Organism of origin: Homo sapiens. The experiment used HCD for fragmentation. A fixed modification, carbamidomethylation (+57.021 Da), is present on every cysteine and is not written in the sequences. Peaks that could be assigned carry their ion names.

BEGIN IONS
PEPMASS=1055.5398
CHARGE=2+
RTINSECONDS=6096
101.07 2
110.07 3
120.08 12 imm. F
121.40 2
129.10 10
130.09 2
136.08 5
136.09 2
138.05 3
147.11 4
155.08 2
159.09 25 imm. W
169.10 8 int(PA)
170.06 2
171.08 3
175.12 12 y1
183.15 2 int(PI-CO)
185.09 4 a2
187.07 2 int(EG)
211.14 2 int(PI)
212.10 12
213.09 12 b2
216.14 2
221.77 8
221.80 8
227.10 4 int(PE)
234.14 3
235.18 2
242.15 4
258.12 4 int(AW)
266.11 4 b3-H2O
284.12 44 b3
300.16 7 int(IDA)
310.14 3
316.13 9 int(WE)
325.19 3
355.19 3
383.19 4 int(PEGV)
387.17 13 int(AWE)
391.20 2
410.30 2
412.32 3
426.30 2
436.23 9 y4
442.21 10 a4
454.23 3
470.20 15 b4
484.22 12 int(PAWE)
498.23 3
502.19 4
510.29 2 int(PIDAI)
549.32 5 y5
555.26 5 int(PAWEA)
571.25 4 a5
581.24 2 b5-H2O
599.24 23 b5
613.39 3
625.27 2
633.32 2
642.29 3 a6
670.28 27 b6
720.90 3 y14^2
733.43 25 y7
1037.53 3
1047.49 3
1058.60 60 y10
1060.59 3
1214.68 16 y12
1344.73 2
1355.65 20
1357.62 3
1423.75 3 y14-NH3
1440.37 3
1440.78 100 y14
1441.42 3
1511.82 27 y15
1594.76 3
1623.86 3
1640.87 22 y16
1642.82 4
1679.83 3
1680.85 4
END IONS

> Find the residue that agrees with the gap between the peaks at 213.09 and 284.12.
Taking the difference yields 71.03, in agreement with alanine (A), residue mass 71.04.

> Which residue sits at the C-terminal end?
R = arginine.

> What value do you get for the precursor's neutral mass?
2109.065 Da, found by subtracting 1.00728 from the m/z and multiplying the difference by 2.

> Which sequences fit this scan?
DPAWEAPEGVPIDAIIFGGR (confidence 90%)

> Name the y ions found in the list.
y1, y4, y5, y7, y10, y12, y14, y15 and y16.

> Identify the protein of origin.
Phosphoenolpyruvate carboxykinase [GTP], mitochondrial (PCK2, Q16822), residues 435 to 454.

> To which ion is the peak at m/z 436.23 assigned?
The peak at m/z 436.23 is assigned to y4, which represents the last 4 residues (FGGR), charge 1+.